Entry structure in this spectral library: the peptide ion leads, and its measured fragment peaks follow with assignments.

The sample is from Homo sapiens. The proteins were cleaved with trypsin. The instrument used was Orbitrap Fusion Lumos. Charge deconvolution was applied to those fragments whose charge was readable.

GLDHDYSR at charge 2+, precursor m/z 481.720
(79.0210,5)
(84.0437,3)
(84.0802,7)
(86.0959,7) (imm. L/I)
(101.0709,3)
(102.0548,5)
(110.0709,46) (imm. H)
(112.0867,3) (imm. R-NH3)
(121.2856,2)
(129.1018,6)
(130.0861,4)
(133.0430,3)
(136.0753,10) (imm. Y)
(143.1176,21) (a2)
(144.5534,2)
(147.1127,3)
(156.0767,3)
(158.0926,3) (y1-NH3)
(171.1142,4) (b2)
(175.1188,12) (y1)
(195.0876,2)
(225.0989,3)
(230.0488,7)
(230.3635,2)
(235.0820,4)
(239.1148,5)
(245.1255,2) (y2-NH3)
(245.9334,2)
(246.9371,2)
(252.1097,15)
(253.0934,9)
(265.9377,13)
(266.1624,5)
(281.9164,3)
(284.1726,7)
(291.1205,4)
(297.8999,3)
(321.1320,4)
(325.9172,8)
(327.9134,100)
(328.8814,2)
(330.6452,2) (y5-NH3^2)
(340.1443,3)
(368.1235,3) (internal DHD)
(379.1483,3)
(385.2183,3)
(387.6636,3) (y6-H2O^2)
(387.8943,7)
(396.6693,6) (y6^2)
(403.8892,10)
(404.8690,7)
(421.9020,8)
(425.2171,17) (y3)
(428.1798,4)
(439.8458,9)
(456.2572,6)
(472.7151,3) (precursor-H2O^2)
(499.8520,5)
(540.2435,17) (y4)
(567.2918,2)
(585.3043,3)
(677.2953,23) (y5)
(677.3053,12)
(792.3298,12) (y6)
Confidence: 99%